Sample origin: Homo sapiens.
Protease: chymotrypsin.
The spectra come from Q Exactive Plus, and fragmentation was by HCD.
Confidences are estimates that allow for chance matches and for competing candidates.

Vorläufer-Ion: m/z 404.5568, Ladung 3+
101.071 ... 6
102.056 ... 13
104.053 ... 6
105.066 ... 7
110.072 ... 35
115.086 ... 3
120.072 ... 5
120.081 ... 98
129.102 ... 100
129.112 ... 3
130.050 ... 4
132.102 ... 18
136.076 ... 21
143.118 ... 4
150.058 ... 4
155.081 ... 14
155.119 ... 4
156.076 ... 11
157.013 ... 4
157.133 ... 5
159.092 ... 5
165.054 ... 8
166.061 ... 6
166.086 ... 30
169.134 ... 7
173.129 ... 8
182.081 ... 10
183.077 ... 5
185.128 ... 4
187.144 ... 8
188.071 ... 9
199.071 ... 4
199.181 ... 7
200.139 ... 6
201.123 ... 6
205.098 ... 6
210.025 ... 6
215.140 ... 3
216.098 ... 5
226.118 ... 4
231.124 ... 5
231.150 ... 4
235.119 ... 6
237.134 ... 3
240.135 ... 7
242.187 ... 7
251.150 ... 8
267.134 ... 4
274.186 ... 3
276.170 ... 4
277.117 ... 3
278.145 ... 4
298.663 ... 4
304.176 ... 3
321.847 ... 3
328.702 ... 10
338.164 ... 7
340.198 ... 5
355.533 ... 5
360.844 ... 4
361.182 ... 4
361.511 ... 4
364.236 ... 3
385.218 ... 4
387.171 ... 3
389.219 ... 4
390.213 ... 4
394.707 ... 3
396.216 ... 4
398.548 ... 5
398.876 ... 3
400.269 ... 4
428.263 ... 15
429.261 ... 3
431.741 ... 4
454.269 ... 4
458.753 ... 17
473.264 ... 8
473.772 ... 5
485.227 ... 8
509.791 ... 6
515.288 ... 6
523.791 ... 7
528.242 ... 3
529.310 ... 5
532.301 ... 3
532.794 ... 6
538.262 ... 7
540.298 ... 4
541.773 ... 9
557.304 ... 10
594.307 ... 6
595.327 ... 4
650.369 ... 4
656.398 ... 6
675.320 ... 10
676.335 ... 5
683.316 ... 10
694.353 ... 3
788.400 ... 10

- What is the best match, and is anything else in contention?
  [Gln->pyro-Glu]-QAIKIHRDTF (99%)

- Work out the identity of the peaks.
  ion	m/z
Q immonium	101.07
H immonium	110.07
F immonium	120.08
R immonium	129.11
a2	155.08
y1	166.09
b2	183.08
y2	267.13
b6-18(2+)	328.70
y5(2+)	338.16
y6(2+)	394.71
prec-18(3+)	398.55
prec-17(3+)	398.88
y7(2+)	458.75
b8(2+)	473.26
b9(2+)	523.79
y4	538.26
y5	675.32
y6	788.40